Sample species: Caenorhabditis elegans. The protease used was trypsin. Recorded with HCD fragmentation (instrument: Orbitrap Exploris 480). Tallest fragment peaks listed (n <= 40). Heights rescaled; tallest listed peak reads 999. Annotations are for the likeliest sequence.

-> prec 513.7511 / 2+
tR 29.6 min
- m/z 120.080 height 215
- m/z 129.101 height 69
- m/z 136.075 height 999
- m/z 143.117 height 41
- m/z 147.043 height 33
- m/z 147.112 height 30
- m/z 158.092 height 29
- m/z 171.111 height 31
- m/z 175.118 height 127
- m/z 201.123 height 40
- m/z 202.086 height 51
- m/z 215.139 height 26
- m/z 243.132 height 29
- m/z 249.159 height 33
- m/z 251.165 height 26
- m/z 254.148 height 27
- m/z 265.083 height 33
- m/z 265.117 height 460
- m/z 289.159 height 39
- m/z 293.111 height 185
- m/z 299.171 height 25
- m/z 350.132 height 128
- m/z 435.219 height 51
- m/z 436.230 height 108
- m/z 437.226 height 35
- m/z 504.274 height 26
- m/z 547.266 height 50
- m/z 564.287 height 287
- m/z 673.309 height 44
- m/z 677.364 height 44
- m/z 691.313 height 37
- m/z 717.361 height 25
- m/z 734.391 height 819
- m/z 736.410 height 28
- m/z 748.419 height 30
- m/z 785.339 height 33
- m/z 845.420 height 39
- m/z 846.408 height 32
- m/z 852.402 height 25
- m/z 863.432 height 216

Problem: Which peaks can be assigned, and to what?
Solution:
* 120.080 = F immonium
* 136.075 = Y immonium
* 143.117 = GI-28 internal
* 158.092 = y1-17
* 171.111 = GI internal
* 175.118 = y1
* 265.117 = a2
* 289.159 = y2
* 293.111 = b2
* 299.171 = GIQ internal
* 350.132 = b3
* 436.230 = y3
* 547.266 = y4-17
* 564.287 = y4
* 677.364 = y5
* 717.361 = y6-17
* 734.391 = y6
* 845.420 = y7-18
* 846.408 = y7-17
* 863.432 = y7

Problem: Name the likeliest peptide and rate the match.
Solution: YEGIQFNR, probable, 90%